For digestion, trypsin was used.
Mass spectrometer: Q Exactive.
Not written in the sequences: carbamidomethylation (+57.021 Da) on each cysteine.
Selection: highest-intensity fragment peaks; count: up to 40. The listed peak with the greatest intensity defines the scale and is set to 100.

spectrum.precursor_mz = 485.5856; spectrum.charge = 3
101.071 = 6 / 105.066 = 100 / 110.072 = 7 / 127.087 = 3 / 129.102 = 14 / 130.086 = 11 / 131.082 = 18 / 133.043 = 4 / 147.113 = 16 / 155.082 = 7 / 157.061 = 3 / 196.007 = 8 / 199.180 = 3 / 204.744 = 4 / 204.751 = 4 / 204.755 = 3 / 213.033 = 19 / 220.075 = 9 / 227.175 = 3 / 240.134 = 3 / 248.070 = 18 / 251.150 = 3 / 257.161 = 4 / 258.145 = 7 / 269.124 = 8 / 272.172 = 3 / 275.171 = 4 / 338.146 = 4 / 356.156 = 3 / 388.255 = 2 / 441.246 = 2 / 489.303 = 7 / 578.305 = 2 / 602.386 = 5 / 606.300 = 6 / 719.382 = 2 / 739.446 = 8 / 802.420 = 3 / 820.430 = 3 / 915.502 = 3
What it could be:
1) SCPGNSLHLTLQK | confident
Theoretical neutral mass: 1453.7347 Da
Cleavages seen: 7 of 12
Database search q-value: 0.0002
Neutral mass: 1453.735 Da
Residues the ladder does not order: S1-C2, P3-L7
Annotated peaks: 101.071 [immonium Q] | 110.072 [immonium H] | 129.102 [y1-H2O+] | 130.086 [y1-NH3+] | 133.043 [immonium C(cam)] | 147.113 [y1+] | 220.075 [a2+] | 248.070 [b2+] | 257.161 [y2-H2O+] | 258.145 [y2-NH3+] | 269.124 [internal PGN] | 275.171 [y2+] | 356.156 [internal PGNS] | 388.255 [y3+] | 489.303 [y4+] | 602.386 [y5+] | 606.300 [internal PGNSLH] | 739.446 [y6+]